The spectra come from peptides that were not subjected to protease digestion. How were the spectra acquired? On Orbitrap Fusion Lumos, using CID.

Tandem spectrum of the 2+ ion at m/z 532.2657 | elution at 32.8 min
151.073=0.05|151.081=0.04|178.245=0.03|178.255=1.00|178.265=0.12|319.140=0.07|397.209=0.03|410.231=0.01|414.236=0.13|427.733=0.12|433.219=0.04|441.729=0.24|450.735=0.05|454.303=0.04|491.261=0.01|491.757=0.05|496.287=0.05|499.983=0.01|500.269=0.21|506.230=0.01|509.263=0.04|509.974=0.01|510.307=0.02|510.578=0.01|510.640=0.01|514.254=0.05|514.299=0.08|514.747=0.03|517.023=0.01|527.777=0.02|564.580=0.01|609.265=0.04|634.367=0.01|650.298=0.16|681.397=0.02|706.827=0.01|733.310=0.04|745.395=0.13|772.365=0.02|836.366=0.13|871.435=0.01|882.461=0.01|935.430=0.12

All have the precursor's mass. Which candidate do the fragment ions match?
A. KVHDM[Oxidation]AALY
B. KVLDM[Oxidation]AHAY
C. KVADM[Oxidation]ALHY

Option C. Matched b and y ions by option: 4 for A, 4 for B and 8 for C.

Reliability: 99%
Matched peaks: 319.140 -> y2 | 397.209 -> b4-NH3 | 414.236 -> b4 | 433.219 -> b8-NH3(2+) | 441.729 -> b8(2+) | 500.269 -> p-CH4SO(2+) | 650.298 -> y5 | 681.397 -> b7-CH4SO | 745.395 -> b7 | 772.365 -> y7-CH4SO | 836.366 -> y7 | 871.435 -> y8-CH4SO | 882.461 -> b8 | 935.430 -> y8